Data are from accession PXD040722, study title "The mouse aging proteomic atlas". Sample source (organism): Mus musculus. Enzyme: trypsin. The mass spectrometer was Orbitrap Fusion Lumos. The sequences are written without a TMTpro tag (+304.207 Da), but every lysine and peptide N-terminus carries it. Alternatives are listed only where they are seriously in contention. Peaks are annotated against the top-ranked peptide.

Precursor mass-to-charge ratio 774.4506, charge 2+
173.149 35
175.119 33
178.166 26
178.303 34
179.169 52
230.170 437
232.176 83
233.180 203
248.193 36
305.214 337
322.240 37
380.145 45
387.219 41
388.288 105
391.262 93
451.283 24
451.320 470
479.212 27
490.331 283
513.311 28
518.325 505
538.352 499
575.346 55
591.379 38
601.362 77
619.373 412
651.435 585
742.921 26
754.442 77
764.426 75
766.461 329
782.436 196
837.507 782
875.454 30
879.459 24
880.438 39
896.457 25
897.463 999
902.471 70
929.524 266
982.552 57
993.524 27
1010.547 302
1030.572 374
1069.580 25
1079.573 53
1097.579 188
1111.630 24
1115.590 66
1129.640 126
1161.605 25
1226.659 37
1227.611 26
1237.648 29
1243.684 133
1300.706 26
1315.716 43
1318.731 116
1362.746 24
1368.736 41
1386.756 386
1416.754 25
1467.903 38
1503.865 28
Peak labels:
ion	m/z
y1 +K	451.320
y2 +S	538.352
y3 +L	651.435
y4 +D	766.461
y5 +Y	929.524
y6 +T	1030.572
y7 +V	1129.640
b2 +NV	518.325
b3 +T	619.373
b4 +Y	782.436
b5 +D	897.463
b6 +L	1010.547
b7 +S	1097.579
y7-H2O	1111.630
b3-H2O	601.362
b4-H2O	764.426
b5-H2O	879.459
b5-NH3	880.438
b6-NH3	993.524
b7-H2O	1079.573
a1	391.262
a2	490.331
a3	591.379
a4	754.442
a6	982.552
a7	1069.580
int. TYD	380.145
int. VTYD	479.212
tag ion	305.214
Best candidate: NVTYDLSK
How sure: confident, 99%
Formula: C57[13C]14H116N12[15N]4O21; Mass error: +0.9 ppm; Matched intensity: 67%; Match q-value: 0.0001; Protein match: Zinc finger CCHC domain-containing protein 8 (Zcchc8, Q9CYA6); Residues whose order the peaks leave open: none